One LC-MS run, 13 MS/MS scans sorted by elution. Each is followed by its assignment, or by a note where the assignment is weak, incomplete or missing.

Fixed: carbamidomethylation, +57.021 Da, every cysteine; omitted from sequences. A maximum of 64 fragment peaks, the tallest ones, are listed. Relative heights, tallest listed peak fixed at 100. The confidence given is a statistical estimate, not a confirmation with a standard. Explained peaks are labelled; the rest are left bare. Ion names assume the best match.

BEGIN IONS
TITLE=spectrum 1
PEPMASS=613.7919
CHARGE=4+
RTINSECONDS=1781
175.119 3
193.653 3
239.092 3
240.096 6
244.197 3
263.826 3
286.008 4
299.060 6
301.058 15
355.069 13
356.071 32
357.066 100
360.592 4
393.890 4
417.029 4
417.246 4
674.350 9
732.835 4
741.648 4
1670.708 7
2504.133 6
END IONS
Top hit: no reliable match

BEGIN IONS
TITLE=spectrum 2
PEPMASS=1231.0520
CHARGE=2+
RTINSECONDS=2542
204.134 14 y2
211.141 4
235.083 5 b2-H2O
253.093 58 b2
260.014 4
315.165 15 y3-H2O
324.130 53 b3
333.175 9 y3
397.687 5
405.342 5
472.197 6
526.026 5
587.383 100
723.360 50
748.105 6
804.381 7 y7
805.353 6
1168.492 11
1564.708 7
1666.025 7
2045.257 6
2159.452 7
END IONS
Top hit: DHAPLM[+15.9949]QEINQSGGYNDEIEGK (0.90)
PTMs: oxidation on M6
Precursor error: +1.3 ppm
Intensity explained: 41%

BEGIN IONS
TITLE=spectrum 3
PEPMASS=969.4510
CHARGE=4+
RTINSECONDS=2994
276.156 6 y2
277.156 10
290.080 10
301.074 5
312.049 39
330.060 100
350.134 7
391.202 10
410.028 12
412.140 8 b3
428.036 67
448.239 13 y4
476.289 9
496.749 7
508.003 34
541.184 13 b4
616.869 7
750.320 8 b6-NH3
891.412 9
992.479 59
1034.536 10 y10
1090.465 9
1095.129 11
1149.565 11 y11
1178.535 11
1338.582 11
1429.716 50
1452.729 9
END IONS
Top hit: NHCEILQGNAHFVDEHTLALECHDGTVETVTAEK (0.60); or something unlisted (0.40)

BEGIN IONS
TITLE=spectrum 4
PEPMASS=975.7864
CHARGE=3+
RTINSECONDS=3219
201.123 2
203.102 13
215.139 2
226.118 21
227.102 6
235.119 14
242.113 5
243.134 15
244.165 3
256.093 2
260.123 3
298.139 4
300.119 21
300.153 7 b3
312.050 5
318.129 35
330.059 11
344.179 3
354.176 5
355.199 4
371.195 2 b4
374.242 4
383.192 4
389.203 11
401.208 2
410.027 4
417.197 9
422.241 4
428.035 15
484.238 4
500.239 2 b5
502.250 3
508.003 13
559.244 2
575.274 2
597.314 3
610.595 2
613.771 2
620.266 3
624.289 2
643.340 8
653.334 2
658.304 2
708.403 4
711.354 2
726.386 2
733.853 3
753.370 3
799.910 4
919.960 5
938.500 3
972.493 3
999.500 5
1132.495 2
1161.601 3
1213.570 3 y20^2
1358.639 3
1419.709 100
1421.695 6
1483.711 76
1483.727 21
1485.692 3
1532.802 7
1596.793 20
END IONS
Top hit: AEVAEVANSM[+15.9949]CDLRATLNGM[+15.9949]EHRYR (0.60); or something unlisted (0.40)

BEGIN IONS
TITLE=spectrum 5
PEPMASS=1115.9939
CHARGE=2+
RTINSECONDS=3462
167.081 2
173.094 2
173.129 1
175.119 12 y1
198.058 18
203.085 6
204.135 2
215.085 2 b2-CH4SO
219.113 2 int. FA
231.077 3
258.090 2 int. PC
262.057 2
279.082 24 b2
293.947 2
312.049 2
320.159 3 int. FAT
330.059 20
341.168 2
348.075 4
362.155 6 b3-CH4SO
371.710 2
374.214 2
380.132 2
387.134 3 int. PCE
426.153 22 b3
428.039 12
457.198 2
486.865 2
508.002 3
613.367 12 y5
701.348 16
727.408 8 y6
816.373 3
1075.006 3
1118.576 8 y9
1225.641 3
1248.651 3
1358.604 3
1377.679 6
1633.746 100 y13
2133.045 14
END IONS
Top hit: MM[+15.9949]FATPCEEYEVNPVLER (0.55); or M[+15.9949]MFATPCEEYEVNPVLER (0.35)
The peaks do not settle the modification site.

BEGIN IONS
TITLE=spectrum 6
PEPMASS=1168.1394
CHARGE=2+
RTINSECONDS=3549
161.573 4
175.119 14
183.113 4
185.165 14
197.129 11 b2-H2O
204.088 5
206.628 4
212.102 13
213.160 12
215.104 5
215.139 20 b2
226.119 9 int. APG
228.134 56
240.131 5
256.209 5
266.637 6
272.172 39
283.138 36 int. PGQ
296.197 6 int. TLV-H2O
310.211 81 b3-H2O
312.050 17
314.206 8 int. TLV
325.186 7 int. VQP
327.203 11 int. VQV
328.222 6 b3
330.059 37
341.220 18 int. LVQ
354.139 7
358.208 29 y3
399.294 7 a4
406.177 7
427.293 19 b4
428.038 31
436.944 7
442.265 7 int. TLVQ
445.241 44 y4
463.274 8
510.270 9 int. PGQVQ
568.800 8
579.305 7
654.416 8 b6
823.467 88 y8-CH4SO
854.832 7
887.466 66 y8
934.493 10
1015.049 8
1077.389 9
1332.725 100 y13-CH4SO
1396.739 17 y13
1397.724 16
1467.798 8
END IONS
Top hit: LTLVQVVDAPGQVQPM[+15.9949]VVSPNK (0.90)
PTMs: oxidation on M16
Precursor error: +1.1 ppm
Intensity explained: 62%

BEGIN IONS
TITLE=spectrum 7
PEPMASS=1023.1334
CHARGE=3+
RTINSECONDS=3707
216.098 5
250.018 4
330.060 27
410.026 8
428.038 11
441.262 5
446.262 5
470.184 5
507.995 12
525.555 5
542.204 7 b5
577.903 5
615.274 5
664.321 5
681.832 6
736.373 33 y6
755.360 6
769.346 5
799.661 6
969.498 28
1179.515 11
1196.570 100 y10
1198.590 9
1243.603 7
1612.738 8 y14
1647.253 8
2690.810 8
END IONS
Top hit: SMADHVQAM[+15.9949]LAFHEMGVPTFDYGNNIR (0.50); or SMADHVQAMLAFHEM[+15.9949]GVPTFDYGNNIR (0.10); or something unlisted (0.40)
The peaks do not settle the modification site.

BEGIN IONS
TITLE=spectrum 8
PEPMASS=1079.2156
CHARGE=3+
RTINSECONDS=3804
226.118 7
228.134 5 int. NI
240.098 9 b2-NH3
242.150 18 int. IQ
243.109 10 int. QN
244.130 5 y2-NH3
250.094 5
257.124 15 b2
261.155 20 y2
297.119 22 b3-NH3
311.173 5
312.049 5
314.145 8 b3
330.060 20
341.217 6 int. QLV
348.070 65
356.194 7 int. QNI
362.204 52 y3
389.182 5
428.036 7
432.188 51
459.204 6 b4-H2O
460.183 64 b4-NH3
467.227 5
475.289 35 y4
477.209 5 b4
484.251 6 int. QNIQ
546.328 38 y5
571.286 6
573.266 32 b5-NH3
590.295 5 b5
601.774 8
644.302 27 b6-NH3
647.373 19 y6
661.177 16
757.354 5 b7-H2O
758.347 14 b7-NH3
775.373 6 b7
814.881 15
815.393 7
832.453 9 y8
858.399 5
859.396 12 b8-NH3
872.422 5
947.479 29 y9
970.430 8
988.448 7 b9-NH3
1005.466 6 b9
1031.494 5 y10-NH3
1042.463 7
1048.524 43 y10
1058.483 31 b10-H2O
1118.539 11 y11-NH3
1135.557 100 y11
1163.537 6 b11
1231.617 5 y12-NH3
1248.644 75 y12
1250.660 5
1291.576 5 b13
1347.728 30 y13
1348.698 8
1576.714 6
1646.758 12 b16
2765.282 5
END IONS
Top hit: QQGYLANTEASGAQNIQLVLSTDNATALTNK at M+1 (0.90)
PTMs: none
Intensity explained: 75%

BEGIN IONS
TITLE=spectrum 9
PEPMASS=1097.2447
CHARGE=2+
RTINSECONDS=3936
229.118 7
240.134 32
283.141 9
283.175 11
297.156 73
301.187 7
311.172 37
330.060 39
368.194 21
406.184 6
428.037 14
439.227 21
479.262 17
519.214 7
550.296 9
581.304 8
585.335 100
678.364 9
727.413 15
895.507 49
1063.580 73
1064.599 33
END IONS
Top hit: no reliable match

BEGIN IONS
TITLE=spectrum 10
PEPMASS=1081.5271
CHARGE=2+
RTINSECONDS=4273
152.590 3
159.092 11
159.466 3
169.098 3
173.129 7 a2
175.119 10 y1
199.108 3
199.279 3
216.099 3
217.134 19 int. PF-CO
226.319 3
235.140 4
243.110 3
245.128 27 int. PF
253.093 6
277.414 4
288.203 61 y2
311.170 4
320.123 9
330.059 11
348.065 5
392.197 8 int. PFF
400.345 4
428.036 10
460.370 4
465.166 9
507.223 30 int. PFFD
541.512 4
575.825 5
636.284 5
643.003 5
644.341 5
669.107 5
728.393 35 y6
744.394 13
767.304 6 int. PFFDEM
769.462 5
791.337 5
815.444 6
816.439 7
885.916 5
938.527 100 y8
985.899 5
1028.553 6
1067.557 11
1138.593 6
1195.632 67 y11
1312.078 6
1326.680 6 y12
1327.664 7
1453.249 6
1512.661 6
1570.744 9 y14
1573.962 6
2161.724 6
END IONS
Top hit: LSPFFDEMGAEPLPVEDIR (0.99)
PTMs: none
Precursor error: -0.2 ppm
Intensity explained: 61%

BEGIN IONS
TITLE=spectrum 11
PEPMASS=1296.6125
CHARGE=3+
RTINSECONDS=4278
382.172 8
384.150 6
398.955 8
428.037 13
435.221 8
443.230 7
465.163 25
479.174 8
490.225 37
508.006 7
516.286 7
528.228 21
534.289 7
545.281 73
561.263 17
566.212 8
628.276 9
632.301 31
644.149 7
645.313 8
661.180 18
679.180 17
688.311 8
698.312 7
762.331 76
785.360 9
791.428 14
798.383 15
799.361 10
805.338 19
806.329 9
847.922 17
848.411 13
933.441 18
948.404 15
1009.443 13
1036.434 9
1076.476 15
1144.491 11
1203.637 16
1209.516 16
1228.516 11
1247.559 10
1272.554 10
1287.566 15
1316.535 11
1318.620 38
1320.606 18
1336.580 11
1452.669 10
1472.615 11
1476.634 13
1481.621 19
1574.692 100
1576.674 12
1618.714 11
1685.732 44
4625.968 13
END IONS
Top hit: none found

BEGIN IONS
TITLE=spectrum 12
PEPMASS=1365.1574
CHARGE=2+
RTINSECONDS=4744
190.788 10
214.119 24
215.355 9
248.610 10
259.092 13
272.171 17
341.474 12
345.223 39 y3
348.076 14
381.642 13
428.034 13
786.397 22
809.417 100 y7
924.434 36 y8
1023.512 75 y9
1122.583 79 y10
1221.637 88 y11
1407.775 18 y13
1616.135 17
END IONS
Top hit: TFDNGVICASEQSVVVVDSVYDAVR (0.90)
PTMs: only the fixed ones
Precursor error: -0.4 ppm
Intensity explained: 71%

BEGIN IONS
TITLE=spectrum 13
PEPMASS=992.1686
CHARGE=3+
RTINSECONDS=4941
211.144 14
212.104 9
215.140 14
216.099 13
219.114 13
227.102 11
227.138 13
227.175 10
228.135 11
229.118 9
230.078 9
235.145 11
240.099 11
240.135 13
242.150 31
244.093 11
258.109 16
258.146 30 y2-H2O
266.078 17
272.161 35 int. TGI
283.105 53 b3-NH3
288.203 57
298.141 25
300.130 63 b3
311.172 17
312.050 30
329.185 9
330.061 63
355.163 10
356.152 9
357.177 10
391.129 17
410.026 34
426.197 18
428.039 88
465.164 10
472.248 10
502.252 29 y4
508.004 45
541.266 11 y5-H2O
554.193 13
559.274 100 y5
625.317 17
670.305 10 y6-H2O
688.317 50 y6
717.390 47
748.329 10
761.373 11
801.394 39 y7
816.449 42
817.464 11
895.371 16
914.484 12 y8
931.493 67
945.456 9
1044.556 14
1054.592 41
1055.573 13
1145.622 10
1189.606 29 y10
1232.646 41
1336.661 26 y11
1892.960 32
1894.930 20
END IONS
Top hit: NGQADVTGILLFNGTHFFQLIEGPEEK (0.90)
PTMs: none
Precursor error: -1.1 ppm
Intensity explained: 31%

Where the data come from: Runs appear to be phosphoproteomic analyses (HAMMOC phosphopeptide enrichment) of Klebsiella pneumoniae and a magA-related sample. Cleaved with trypsin.